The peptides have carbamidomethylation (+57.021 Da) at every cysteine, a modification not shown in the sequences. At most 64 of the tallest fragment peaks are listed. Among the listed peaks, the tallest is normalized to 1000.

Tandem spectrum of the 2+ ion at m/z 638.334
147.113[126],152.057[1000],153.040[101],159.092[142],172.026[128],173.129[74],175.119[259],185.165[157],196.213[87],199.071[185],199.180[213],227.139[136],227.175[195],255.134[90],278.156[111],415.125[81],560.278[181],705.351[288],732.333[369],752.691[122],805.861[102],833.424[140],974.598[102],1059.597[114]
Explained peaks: y1 = 147.113 | y2 = 278.156 | y6 = 705.351 | y7 = 833.424 | y9 = 1059.597 | b2-H2O = 199.071
ID: ESILQGQIEMK (99%)
Elemental formula: C54H94N14O19S | Calculated mass: 1274.6540 Da | Share of listed intensity explained: 21% | Cleavages seen: 5 of 10 | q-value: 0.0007 | Protein: TOG domain-containing protein (gcn-1, B3CJ34) | Position in protein: 2234-2244 | Order not fixed by the main ion series: E1-S2, G6-E9

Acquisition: Sampled organism(s): Caenorhabditis elegans. Conditions of this sample: material: whole worm lysate, RNA bait pulldown; time: gravid adult; medium: NGM plates with E. coli HB101. Peptides were produced with trypsin as the protease. Instrument for these spectra: Q Exactive. Peaks come from MaxQuant's processed lists, in which most multiply charged fragments are given as 1+.